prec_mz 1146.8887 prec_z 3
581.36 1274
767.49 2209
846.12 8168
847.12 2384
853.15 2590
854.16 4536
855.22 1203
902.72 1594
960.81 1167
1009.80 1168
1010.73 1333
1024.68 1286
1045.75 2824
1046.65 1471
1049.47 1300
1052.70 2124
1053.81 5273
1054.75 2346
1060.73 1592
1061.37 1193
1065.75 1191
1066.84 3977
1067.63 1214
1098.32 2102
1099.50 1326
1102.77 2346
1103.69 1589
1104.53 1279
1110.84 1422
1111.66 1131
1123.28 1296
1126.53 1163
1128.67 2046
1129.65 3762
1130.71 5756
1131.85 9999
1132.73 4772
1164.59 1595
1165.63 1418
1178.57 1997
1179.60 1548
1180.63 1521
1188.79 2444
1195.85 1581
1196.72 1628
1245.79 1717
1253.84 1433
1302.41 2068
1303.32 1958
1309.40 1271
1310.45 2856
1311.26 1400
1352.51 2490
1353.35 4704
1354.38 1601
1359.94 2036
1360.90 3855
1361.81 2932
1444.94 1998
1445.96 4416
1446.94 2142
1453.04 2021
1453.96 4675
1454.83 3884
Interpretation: no peptide assigned

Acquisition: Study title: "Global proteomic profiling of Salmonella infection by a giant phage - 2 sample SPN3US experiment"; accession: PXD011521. The peptides come from proteins digested with trypsin. Run on LTQ Orbitrap Velos. MS2 resolution: low (0.5 m/z tolerance).